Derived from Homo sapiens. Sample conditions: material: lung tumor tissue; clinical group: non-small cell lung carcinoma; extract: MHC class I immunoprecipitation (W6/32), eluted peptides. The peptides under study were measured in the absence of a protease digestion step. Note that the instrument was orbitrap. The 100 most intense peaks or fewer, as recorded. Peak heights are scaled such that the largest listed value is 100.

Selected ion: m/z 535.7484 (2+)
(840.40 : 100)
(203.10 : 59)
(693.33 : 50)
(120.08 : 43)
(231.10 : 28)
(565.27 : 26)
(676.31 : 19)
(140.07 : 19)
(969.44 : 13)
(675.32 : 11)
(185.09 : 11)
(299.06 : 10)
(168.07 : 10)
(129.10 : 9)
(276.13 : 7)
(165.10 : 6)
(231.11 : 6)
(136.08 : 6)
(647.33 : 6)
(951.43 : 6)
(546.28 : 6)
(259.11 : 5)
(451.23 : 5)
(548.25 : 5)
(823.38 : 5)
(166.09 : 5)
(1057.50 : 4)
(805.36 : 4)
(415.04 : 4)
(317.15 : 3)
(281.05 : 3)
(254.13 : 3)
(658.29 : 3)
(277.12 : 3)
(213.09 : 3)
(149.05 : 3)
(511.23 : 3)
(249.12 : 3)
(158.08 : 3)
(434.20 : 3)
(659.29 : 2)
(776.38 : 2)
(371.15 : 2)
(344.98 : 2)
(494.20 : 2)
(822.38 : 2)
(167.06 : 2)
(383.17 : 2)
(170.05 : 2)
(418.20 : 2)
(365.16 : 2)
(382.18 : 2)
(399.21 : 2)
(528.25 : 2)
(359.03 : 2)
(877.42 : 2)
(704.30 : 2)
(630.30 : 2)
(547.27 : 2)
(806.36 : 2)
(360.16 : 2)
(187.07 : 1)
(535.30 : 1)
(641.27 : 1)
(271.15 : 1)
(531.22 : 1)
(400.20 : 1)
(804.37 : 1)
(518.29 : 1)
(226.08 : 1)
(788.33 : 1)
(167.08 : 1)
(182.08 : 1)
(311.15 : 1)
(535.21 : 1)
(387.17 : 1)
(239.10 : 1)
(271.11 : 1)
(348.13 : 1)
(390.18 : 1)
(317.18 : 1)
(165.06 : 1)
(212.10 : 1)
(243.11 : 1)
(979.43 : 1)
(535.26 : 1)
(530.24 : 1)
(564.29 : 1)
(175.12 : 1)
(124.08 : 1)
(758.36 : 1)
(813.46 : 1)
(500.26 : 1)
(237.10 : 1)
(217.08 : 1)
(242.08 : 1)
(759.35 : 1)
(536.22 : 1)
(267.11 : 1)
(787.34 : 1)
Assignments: y1 at 166.09, y3 at 451.23, y4 at 565.27, y5 at 693.33, y6 at 840.40, y7 at 969.44, b2 at 231.10, b6 at 776.38, y2-H2O at 277.12, y3-NH3 at 434.20, y4-H2O at 547.27, y4-NH3 at 548.25, y5-H2O at 675.32, y5-NH3 at 676.31, y6-NH3 at 823.38, y7-H2O at 951.43, b2-H2O at 213.09, b3-H2O at 360.16, b6-H2O at 758.36, b6-NH3 at 759.35, a2 at 203.10, internal QN at 243.11, internal NR at 271.15, internal FQ at 276.13, internal NRE-H2O at 382.18, internal FQN at 390.18, internal QNR at 399.21, internal NRE at 400.20, internal QNRE at 528.25, internal FQNR at 546.28, imm. F at 120.08
Best hit: TEFQNREF
Confidence: 99%
PTMs: none; Chemical formula: C47H67N13O16; Calculated monoisotopic mass: 1069.4829 Da; Matched intensity: 69%; Bonds covered: 7 of 7; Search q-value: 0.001; Source protein: Interferon-induced protein with tetratricopeptide repeats 2 (IFIT2, P09913); Taxon: Homo sapiens; Residues the ladder does not order: none